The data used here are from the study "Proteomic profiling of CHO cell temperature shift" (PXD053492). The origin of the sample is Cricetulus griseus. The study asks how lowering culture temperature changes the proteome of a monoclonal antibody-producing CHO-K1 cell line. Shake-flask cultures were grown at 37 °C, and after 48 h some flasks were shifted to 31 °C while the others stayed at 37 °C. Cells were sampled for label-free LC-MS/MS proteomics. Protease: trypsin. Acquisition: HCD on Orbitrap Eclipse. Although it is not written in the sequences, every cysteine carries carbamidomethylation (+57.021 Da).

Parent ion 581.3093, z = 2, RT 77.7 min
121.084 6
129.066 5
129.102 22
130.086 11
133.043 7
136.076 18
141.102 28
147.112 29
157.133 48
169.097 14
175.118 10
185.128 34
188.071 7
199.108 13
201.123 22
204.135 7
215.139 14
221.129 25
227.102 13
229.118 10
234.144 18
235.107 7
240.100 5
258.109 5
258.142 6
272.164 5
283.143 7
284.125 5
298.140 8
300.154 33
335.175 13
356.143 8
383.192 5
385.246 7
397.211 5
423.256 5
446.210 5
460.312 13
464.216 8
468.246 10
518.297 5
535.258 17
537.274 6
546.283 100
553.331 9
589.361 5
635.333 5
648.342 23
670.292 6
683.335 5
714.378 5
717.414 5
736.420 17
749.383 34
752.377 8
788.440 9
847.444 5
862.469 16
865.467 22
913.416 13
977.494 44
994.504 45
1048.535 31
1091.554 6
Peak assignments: 129.102 -> y1-18, 130.086 -> y1-17, 147.112 -> y1, 157.133 -> a2, 185.128 -> b2, 204.135 -> y2, 272.164 -> a3, 300.154 -> b3, 335.175 -> y3, 446.210 -> y4-18, 464.216 -> y4, 535.258 -> y5, 648.342 -> y6, 749.383 -> y7, 862.469 -> y8, 977.494 -> y9, 1048.535 -> y10
Sequence: IADLTLAEMGK - 99%
Modified residues: none; Chemical formula: C50H88N12O17S; Theoretical neutral mass: 1160.6111 Da; Bond coverage: 10 of 10; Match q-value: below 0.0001; Measured neutral mass: 1160.604 Da; Stretches of unproven order: none
Probable co-eluting peptide: APEEFELLSK (2+, m/z 581.80): 169.097 -> b2, 234.144 -> y2, 298.140 -> b3, 460.312 -> y4, 736.420 -> y6, 865.467 -> y7, 994.504 -> y8, 1091.554 -> y9